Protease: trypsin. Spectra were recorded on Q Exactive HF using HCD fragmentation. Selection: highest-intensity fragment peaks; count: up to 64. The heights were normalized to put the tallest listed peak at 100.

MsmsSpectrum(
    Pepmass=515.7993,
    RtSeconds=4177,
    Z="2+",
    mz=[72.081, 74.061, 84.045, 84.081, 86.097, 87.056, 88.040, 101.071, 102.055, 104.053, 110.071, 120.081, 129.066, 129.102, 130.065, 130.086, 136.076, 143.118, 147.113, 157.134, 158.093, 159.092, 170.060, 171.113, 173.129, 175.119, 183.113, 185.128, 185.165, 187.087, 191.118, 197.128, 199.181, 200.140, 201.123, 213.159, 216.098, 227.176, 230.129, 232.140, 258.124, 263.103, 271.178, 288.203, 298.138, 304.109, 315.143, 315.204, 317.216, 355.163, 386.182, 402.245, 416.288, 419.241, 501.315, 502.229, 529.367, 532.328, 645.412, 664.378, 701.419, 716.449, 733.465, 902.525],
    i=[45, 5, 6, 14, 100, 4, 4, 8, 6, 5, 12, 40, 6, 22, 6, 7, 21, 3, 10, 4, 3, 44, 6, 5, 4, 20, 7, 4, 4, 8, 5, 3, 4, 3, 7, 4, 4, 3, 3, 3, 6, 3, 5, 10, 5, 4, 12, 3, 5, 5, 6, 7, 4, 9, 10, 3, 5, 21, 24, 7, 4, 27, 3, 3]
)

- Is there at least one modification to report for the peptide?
  None.

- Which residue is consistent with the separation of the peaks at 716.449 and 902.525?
  gap=186.076; residue=tryptophan (W); residue mass=186.079

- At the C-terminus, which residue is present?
  Arginine (R).

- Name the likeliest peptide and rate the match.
  GAWALLMLR - 99%

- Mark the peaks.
  86.097: imm L/I; 101.071: a2; 104.053: imm M; 129.066: b2; 157.134: AL-CO internal; 158.093: y1-NH3; 159.092: imm W; 175.119: y1; 185.128: AL internal; 199.181: LL-CO internal; 227.176: LL internal; 230.129: AW-CO internal; 258.124: AW internal; 271.178: y2-NH3; 288.203: y2; 315.143: b3; 386.182: b4; 419.241: y3; 532.328: y4; 645.412: y5; 716.449: y6; 902.525: y7

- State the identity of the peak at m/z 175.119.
  The ion at m/z 175.119 is y1, corresponding to the last residue (R), charge 1+.